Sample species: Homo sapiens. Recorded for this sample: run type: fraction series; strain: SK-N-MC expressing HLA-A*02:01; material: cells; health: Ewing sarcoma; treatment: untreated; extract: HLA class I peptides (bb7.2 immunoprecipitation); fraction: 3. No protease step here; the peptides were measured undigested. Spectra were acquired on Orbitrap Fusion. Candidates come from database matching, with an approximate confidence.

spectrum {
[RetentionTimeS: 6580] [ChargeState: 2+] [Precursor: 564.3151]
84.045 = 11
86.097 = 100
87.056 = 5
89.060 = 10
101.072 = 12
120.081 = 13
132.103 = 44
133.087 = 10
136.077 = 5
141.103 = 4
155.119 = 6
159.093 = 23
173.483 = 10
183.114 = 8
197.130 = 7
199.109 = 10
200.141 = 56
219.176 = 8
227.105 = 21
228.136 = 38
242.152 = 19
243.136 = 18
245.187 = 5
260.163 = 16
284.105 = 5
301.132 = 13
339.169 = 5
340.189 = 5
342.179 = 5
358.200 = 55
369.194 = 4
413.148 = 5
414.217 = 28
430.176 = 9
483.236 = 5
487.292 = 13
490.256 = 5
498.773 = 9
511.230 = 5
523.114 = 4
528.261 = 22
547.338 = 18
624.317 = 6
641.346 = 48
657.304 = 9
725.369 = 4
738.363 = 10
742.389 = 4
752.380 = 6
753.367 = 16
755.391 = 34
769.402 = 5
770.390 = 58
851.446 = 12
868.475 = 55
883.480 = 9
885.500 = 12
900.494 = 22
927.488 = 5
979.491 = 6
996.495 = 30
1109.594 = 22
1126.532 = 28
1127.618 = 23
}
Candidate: NIWNINLQL (prob. 0.99)
Modifications: none; Theoretical neutral mass: 1126.6135 Da; Bond coverage: 7 of 8; From protein: Glutathione S-transferase kappa 1 (GSTK1, Q9Y2Q3); Position in protein: 31-39; Species: Homo sapiens; Observed mass: 1126.616 Da; Order not shown by the fragments: N1-I2
Peak labels: 84.05 immonium Q-NH3, 86.10 immonium L/I, 87.06 a1+, 101.07 immonium Q, 132.10 y1+, 159.09 immonium W, 200.14 a2+, 228.14 b2+, 242.15 y2-H2O+, 243.14 y2-NH3+, 260.16 y2+, 301.13 WN internal, 342.18 NIN internal, 414.22 b3+, 487.29 y4+, 511.23 b4-NH3+, 528.26 b4+, 624.32 b5-NH3+, 641.35 b5+, 738.36 b6-NH3+, 755.39 b6+, 851.45 b7-NH3+, 868.48 b7+, 883.48 y7-NH3+, 900.49 y7+